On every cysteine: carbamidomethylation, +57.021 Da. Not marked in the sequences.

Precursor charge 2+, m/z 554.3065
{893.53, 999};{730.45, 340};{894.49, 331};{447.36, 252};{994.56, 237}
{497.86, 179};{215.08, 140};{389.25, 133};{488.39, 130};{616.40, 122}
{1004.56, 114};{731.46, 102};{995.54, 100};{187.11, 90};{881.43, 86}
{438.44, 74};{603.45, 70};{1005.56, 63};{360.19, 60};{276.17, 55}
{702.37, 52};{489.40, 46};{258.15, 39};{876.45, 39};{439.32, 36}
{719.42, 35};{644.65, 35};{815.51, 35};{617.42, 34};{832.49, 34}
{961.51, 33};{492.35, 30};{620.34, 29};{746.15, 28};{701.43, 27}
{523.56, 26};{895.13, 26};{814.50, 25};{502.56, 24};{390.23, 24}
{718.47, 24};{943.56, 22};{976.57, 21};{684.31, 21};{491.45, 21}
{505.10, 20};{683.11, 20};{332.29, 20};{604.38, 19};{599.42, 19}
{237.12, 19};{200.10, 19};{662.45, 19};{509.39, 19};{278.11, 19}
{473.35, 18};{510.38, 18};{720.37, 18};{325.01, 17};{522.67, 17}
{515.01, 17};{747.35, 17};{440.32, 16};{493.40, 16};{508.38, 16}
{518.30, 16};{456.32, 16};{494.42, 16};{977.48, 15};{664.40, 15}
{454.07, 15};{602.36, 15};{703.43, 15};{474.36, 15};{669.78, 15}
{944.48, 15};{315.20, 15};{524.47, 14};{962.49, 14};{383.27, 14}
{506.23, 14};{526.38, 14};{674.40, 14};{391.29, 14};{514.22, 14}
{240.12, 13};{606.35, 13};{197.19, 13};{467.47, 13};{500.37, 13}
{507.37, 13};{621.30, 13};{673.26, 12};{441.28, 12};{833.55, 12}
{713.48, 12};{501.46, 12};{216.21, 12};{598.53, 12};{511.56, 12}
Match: ITYNQVIEK (99%)
Mods: none
Elemental formula: C50H82N12O16
Bond coverage: 8 of 8
Protein's organism: Mesomycoplasma hyopneumoniae
Residues whose order the peaks leave open: none
Annotated peaks:
276.17 → y2 +EK
389.25 → y3 +I
488.39 → y4 +V
616.40 → y5 +Q
730.45 → y6 +N
893.53 → y7 +Y
447.36 → y7^2+
994.56 → y8 +T
497.86 → y8^2+
215.08 → b2 +IT
492.35 → b4 +YN
620.34 → b5 +Q
719.42 → b6 +V
832.49 → b7 +I
961.51 → b8 +E
258.15 → y2-18
876.45 → y7-17
976.57 → y8-18
360.19 → b3-18
603.45 → b5-17
701.43 → b6-18
702.37 → b6-17
814.50 → b7-18
815.51 → b7-17
943.56 → b8-18
187.11 → a2
390.23 → y3 13C
489.40 → y4 13C
604.38 → b5-17 13C
617.42 → y5 13C
621.30 → b5 13C
703.43 → b6-17 13C
720.37 → b6 13C
731.46 → y6 13C
833.55 → b7 13C
894.49 → y7 13C
962.49 → b8 13C
995.54 → y8 13C

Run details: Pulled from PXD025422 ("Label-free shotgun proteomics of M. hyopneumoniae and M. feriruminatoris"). The study's record names Mesomycoplasma hyopneumoniae 232 and Mycoplasma feriruminatoris. The sample: strain: 232; material: cells; medium: Hayflick medium without glucose with 0.5% sodium pyruvate; time: 48 h growth. The sample was digested using trypsin. MS/MS on LTQ Orbitrap Velos, fragmentation by CID. Expect fragment mass errors of up to 0.5 m/z.